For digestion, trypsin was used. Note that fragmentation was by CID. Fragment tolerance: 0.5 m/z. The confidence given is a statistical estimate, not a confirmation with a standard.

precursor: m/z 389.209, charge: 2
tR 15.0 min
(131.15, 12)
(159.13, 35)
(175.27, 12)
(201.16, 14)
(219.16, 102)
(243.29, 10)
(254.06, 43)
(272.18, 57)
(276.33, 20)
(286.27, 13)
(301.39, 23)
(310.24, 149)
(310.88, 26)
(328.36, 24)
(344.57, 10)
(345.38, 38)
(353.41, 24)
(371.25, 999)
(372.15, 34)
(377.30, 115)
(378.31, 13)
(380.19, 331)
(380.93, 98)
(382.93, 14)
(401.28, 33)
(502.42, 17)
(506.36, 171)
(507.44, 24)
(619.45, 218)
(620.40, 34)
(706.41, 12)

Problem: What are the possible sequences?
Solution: ASLETTR [99%]

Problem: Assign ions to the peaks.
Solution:
380.19	prec-H2O(2+)
619.45	y5
506.36	y4
310.24	y5(2+)
377.30	y3
272.18	b3
159.13	b2
620.40	y5 M+1
401.28	b4
507.44	y4 M+1
301.39	y5-H2O(2+)
378.31	y3 M+1
131.15	a2